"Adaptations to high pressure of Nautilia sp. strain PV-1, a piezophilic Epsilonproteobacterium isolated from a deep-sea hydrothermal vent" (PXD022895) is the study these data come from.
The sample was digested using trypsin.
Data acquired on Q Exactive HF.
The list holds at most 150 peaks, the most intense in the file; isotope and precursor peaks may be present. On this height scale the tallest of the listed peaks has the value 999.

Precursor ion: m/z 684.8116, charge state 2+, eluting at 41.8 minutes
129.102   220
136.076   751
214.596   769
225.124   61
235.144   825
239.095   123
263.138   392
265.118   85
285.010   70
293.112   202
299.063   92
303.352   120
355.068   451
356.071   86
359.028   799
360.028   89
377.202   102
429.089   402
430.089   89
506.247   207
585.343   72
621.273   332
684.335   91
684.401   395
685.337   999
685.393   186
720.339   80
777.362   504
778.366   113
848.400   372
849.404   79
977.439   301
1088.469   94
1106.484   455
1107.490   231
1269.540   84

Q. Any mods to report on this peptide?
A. Modifications to report: none.

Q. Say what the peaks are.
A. 129.102 y1-H2O+, 136.076 Imm-Y, 235.144 a2+, 263.138 b2+, 265.118 internal YE-CO, 293.112 internal YE, 377.202 y3+, 506.247 y4+, 621.273 y5+, 720.339 y6+, 777.362 y7+, 778.366 y7+ 13C, 848.400 y8+, 849.404 y8+ 13C, 977.439 y9+, 1088.469 y10-H2O+, 1106.484 y10+, 1107.490 y10+ 13C, 1269.540 y11+

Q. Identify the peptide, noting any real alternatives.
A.
1. VYEEAGVDETEK	99%

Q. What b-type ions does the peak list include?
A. b2.

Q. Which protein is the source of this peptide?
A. Uncharacterized protein (NAMH_1266, B9L5M1, Nautilia profundicola), residues 93 to 104.

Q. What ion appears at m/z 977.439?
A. For m/z 977.439, the assignment is y9+: the last 9 residues (EAGVDETEK), charge 1+.